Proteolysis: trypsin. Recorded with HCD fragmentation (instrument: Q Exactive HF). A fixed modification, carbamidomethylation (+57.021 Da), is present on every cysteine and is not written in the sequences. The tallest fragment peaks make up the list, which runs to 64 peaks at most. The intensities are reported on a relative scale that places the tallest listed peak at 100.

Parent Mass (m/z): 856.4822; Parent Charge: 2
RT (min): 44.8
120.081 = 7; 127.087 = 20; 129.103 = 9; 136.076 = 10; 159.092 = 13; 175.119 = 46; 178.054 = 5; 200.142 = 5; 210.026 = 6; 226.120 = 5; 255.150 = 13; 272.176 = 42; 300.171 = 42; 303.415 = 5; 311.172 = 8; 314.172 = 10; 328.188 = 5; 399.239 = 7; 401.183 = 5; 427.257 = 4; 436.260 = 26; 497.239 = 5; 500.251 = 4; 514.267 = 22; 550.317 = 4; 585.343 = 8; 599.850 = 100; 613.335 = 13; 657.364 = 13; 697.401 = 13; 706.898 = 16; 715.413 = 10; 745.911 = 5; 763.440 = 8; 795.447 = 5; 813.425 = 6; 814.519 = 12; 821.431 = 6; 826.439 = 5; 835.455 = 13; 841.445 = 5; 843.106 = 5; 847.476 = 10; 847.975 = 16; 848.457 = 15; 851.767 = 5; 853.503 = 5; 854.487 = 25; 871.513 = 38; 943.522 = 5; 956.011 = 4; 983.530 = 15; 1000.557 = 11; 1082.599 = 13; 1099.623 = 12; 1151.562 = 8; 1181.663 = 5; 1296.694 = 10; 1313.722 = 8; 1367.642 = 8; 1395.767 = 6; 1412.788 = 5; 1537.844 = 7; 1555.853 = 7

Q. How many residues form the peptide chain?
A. Peptide length = 15 residues.

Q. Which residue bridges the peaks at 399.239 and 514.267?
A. Spacing 115.028 -> aspartate (D), residue mass 115.027.

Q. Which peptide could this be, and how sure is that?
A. WLVDVVEPSGSVLRR, very strong

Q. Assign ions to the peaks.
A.
ion	m/z
y1	175.119
y8	871.513
y8^2	436.260
y9	1000.557
y10	1099.623
y10^2	550.317
y11^2	599.850
y12	1313.722
y12^2	657.364
y13	1412.788
y13^2	706.898
y14^2	763.440
b2	300.171
b3	399.239
b4	514.267
b5	613.335
b7	841.445
b14	1537.844
y8-18	853.503
y8-17	854.487
y8-18^2	427.257
y9-17	983.530
y10-17	1082.599
y11-17	1181.663
y12-17	1296.694
y13-17	1395.767
a2	272.176
a5	585.343
p-18^2	847.476
p-17^2	847.975
int(VDV)	314.172
int(LVD)	328.188
imm W	159.092

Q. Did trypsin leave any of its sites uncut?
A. Missed cleavage count: 1; located after R14.

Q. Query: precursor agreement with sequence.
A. The m/z should be 856.4781 in theory, so the error is +4.8 ppm.